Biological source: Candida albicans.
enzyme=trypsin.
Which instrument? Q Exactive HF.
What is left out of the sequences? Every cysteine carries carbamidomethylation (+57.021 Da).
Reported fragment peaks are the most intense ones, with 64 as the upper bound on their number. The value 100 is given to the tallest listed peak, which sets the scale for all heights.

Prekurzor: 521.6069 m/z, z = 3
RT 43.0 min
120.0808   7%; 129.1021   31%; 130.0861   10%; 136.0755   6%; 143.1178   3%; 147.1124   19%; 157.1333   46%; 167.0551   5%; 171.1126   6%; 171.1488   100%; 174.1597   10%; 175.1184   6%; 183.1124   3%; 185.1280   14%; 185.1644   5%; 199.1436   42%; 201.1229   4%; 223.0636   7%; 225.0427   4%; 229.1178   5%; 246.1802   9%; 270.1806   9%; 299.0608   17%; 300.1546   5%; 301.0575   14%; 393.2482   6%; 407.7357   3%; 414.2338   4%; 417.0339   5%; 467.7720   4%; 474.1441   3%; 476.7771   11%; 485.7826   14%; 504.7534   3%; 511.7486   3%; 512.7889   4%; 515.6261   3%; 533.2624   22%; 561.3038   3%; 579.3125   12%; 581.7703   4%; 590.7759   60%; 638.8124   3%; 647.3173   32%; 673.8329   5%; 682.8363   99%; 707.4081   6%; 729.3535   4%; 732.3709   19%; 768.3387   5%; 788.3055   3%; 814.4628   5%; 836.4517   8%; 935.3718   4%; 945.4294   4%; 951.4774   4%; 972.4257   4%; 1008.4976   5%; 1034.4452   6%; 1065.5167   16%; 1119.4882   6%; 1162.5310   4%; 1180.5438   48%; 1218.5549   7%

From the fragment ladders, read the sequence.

Taking the precursor at m/z 521.6069 with its charge of 3+, we get a neutral mass of 1561.799 Da.

The y series goes from the C-terminus, and its starting value is water plus a proton (19.018):
y1 147.1124: +128.0946 = K
y2 246.1802: +99.0678 = V
y3 393.2482: +147.0680 = F
y 579.3125: +186.0643 = a gap, perhaps W, or A + D, or E + G
y 707.4081: +128.0956 = K
y 836.4517: +129.0436 = E
y 951.4774: +115.0257 = D
y 1008.4976: +57.0202 = G
y 1065.5167: +57.0191 = G
y 1180.5438: +115.0271 = D
Between the last y ion and the whole peptide (MH+): 382.26 = a stretch of undetermined residues

With a proton (1.007) as the starting point, the b ladder from the N-terminus reads:
b2 199.1436: +198.1363 = maybe V + V
b3 270.1806: +71.0370 = A

Given the precursor mass, the b ion at 270.1806 and the y ion at 1180.5438 break bonds that are 113.09 apart: L/I

That gives <198.1363>ALDGGDEK<186.0643>FVK; these steps do not settle the rest. Each L may be isoleucine.

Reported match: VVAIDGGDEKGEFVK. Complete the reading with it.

198.1363: VV, 198.137 by calculation
186.0643: GE, 186.064 by calculation
The whole peptide comes to 1561.799 Da, against 1561.799 measured.

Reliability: almost certain, 99%
Peak annotations:
120.0808 F immonium
129.1021 y1-H2O
130.0861 y1-NH3
143.1178 int. VA-CO
147.1124 y1
157.1333 int. AI-CO
171.1126 int. VA
171.1488 a2
185.1280 int. AI
199.1436 b2
201.1229 int. ID-CO
229.1178 int. ID
246.1802 y2
270.1806 b3
300.1546 int. AID
393.2482 y3
504.7534 y9++
533.2624 y10++
561.3038 y5-H2O
579.3125 y5
581.7703 y11-H2O++
590.7759 y11++
647.3173 y12++
673.8329 y13-H2O++
682.8363 y13++
707.4081 y6
732.3709 y14++
836.4517 y7
951.4774 y8
1008.4976 y9
1065.5167 y10
1162.5310 y11-H2O
1180.5438 y11